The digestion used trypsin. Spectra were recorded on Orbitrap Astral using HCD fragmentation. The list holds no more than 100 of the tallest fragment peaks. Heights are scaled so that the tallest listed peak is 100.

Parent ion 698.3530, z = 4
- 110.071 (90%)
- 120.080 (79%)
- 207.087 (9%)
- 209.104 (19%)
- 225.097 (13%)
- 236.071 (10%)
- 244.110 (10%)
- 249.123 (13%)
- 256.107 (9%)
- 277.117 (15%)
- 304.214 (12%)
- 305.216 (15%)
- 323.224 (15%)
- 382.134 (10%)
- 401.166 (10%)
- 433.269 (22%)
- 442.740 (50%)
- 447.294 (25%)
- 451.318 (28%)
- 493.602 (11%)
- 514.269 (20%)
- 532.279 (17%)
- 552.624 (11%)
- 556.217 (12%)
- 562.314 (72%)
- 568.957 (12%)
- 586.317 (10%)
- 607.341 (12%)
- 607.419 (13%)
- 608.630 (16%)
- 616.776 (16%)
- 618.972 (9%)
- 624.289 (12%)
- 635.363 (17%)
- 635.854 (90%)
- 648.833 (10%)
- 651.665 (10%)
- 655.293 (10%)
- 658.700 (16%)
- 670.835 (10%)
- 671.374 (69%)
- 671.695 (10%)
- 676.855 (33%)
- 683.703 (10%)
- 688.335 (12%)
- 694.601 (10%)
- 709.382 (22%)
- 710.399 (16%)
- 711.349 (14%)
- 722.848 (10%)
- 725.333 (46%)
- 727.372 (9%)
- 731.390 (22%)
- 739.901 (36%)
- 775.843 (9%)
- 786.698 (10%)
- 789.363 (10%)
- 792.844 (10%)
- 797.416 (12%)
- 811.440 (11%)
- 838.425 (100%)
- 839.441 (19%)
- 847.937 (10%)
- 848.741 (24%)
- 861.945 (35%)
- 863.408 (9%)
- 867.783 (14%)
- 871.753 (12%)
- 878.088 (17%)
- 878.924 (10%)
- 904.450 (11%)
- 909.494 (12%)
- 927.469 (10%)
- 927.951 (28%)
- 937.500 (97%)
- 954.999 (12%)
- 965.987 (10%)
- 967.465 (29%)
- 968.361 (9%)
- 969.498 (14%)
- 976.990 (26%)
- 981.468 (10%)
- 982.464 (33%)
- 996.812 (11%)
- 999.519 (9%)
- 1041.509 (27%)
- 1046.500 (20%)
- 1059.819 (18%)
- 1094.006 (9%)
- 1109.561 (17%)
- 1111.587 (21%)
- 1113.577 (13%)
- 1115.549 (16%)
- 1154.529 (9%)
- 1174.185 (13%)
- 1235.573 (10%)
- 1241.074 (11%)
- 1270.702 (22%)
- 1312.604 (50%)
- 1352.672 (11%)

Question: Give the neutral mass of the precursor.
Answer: 2789.383 Da, the result of (m/z minus 1.00728) times 4.

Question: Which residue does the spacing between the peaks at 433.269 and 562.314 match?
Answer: The residue mass of glutamate (E) is 129.043, which matches the gap of 129.045.

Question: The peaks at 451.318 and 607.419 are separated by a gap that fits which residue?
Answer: The interval measures 156.101 and matches arginine (R), residue mass 156.101.

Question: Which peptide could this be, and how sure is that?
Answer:
1. (tmtpro)-QEFEVMEDHAGTYGLGDRK(tmtpro) 99%

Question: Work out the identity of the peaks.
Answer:
451.318  y1+
607.419  y2+
304.214  y2++
607.341  y8++
1270.702  y9+
635.854  y9++
671.374  y10++
739.901  y11++
493.602  y11+++
797.416  y12++
861.945  y13++
976.990  y15++
651.665  y15+++
1041.509  y16++
433.269  b1+
562.314  b2+
709.382  b3+
838.425  b4+
937.500  b5+
1312.604  b8+
725.333  b9++
789.363  b11++
731.390  y11-NH3++
909.494  a5+
209.104  internal HA
249.123  internal EF-CO
277.117  internal EF
382.134  internal EDH
110.071  H immonium
120.080  F immonium

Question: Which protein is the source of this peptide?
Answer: Microtubule-associated protein tau (MAPT, P10636), residues 6 to 24.

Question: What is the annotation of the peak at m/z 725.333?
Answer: m/z 725.333 represents b9++, namely the first 9 residues (QEFEVMEDH), charge 2+.

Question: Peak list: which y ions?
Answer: y1, y2, y8, y9, y10, y11, y12, y13, y15 and y16.